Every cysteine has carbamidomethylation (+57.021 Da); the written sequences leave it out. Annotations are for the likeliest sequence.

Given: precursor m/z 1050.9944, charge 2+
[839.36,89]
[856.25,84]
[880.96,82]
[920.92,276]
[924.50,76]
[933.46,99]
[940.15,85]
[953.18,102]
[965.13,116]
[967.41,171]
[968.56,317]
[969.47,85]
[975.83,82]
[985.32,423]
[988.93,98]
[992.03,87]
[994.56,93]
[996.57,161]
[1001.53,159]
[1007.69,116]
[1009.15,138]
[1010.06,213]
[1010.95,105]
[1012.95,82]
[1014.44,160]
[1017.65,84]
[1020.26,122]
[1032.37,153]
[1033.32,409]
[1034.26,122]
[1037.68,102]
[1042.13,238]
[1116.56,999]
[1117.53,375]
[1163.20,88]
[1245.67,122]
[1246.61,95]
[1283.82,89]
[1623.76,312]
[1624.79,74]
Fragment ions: 839.36: b7-17 | 856.25: b7 | 920.92: y15^2+ | 967.41: b8-18 | 968.56: y16-18^2+ or b8-17 | 985.32: b8 | 1001.53: y8-18 | 1042.13: precursor-18^2+ | 1116.56: y9 | 1117.53: y9 isotope | 1245.67: y10 | 1246.61: y10 isotope | 1623.76: y13 | 1624.79: y13 isotope
Peptide: FLCGTNYEPPPFENFIR
Confidence: probable
Formula: C98H137N23O27S
Error: -1.5 ppm
Bonds covered: 4 of 16
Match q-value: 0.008

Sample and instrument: Digest: trypsin. For these spectra the fragmentation method was CID. Expect fragment mass errors of up to 0.5 m/z.